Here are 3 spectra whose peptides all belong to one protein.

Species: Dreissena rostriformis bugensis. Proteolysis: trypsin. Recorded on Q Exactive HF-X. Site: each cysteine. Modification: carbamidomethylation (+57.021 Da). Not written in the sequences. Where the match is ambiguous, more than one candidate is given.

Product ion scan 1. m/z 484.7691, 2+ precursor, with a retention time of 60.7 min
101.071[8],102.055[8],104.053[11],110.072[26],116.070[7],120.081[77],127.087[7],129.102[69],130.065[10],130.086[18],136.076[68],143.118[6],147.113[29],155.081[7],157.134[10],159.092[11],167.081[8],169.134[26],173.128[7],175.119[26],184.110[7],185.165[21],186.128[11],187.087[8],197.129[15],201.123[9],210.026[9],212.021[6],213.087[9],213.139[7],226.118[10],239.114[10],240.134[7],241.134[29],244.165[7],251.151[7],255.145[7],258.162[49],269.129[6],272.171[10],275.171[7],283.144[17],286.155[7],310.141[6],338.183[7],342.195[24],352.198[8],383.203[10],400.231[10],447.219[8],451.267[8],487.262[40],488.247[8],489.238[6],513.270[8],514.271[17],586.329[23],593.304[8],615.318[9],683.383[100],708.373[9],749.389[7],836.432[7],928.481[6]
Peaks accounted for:
y1 +R: 175.119
y3 +PQ: 400.231
y4 +S: 487.262
y5 +V: 586.329
y6 +P: 683.383
y6^2: 342.195
b2 +WV: 286.155
b3 +P: 383.203
a2: 258.162
immonium Q: 101.071
immonium W: 159.092
Rank 1: WVPVSPQR
Est. probability: 98%
Other contenders: -

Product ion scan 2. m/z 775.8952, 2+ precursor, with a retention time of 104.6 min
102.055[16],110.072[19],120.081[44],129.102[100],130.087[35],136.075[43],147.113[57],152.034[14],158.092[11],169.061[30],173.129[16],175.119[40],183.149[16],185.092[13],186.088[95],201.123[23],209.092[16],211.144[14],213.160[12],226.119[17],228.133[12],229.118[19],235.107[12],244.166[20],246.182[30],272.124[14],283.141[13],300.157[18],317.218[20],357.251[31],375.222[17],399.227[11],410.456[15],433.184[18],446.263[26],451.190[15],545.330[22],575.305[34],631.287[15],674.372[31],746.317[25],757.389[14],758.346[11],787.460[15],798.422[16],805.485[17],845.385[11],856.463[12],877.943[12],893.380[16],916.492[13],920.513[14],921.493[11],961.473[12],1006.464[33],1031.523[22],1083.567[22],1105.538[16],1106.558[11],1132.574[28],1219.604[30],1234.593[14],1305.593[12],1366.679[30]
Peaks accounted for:
y1 +K: 147.113
y2 +V: 246.182
y3 +A: 317.218
y4 +E: 446.263
y5 +V: 545.330
y8 +EFV: 920.513
y9 +Y: 1083.567
b6: 631.287
b9 +EFV: 1006.464
b10 +V: 1105.538
b11 +E: 1234.593
b12 +A: 1305.593
y1-H2O: 129.102
y1-NH3: 130.087
b5-NH3: 451.190
internal VEA: 300.157
internal VVEA: 399.227
immonium E: 102.055
immonium F: 120.081
immonium Y: 136.075
Rank 1: [Gln->pyro-Glu]-QNGGKYEFVVEAVK
Est. probability: 99%
Other contenders: -
Probable co-eluting peptide: GQFSTDELVAEVEK, 2+, precursor 776.38. Ions: b2 186.088, y3 375.222, y5 575.305, y6 674.372, y7 787.460, y9 1031.523, y10 1132.574, y11 1219.604, y12 1366.679

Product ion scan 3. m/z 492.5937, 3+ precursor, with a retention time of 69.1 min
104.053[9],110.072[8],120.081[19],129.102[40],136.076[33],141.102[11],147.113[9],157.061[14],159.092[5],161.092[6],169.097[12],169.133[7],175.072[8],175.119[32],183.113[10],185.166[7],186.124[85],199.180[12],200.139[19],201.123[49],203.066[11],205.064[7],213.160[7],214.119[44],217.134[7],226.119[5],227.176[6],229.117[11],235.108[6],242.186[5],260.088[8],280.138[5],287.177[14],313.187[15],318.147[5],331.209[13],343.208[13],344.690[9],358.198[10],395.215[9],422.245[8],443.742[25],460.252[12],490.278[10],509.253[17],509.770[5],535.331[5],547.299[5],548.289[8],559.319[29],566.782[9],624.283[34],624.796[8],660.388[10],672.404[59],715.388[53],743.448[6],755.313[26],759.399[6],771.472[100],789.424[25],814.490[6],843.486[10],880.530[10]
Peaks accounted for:
y1 +R: 175.119
y3 +PA: 343.208
y4 +F: 490.278
y6 +PQ: 715.388
y6^2: 358.198
y7 +K: 843.486
y7^2: 422.245
y9^2 +IL: 535.331
b2 +SD: 203.066
b3 +G: 260.088
a2: 175.072
immonium M: 104.053
immonium F: 120.081
Rank 1: SDGM[Oxidation]ILKPQFPAR
Est. probability: 99%
Other contenders: -

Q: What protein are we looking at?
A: Uncharacterized protein (DPMN_150648, A0A9D4J664, Dreissena polymorpha).

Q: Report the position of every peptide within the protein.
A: QNGGKYEFVVEAVK (385-398), SDGMILKPQFPAR (570-582), WVPVSPQR (700-707).

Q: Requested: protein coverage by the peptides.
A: covered=35; length=767 residues; coverage=5%